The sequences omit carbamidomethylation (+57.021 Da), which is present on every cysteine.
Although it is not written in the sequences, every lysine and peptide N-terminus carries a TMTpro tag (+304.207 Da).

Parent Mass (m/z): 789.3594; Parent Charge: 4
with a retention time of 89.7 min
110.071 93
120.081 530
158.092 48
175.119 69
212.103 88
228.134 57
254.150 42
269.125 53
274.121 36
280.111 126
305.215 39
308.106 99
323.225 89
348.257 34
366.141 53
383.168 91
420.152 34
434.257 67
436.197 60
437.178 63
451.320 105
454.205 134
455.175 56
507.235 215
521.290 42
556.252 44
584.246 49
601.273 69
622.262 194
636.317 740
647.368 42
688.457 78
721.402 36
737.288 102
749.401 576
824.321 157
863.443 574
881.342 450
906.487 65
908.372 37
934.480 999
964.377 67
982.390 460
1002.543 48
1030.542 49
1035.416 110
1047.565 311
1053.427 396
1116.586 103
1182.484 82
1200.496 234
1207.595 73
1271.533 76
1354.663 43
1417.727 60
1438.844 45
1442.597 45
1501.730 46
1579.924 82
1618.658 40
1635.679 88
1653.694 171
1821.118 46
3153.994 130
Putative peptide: ESDINAICFFPNGNAFATGSDDATCR
Chance of being right: 99%
Modifications: only the fixed ones | Elemental formula: C127[13C]7H201N35[15N]2O47S2 | Calculated monoisotopic mass: 3153.4093 Da | Precursor error: -0.2 ppm | Matched intensity: 86% | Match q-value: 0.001 | Neutral mass: 3153.408 Da | Specificity: one end was not made by the enzyme
Ion assignments: b6 934.480, b3 636.317, b4 749.401, b5 863.443, immonium F 120.081, y9 982.390, y8 881.342, y10 1053.427, b7 1047.565, y11 1200.496, y4 507.235, y5 622.262, y16 1653.694, y7 824.321, internal-PNGNA 454.205, internal-CF-CO 280.111, y10-H2O 1035.416, y6 737.288, internal-CF 308.106, internal-PNGN 383.168, internal-PN 212.103, y16-H2O 1635.679, y11-H2O 1182.484, y12 1271.533, b8 1207.595, y1 175.119, internal-PNGNAF 601.273, b1 434.257, y9-H2O 964.377, a6 906.487, y3 436.197, internal-IN 228.134, internal-CFF 455.175, internal-PNG 269.125, b7-NH3 1030.542, y1-NH3 158.092, b10 1501.730, y14 1442.597, b9 1354.663, b2 521.290, intact tag 305.215, a4 721.402, internal-IC 274.121

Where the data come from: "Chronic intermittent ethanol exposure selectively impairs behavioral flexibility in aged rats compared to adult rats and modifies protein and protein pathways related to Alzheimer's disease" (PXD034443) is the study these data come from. The biological material was derived from Rattus norvegicus. Sample details: material: hippocampus; time: aged (70 weeks old at start); tmt mix: ethanol gavage and water gavage rats; fraction: 22. The sample was digested using trypsin. Mass spectrometer used: Q Exactive HF.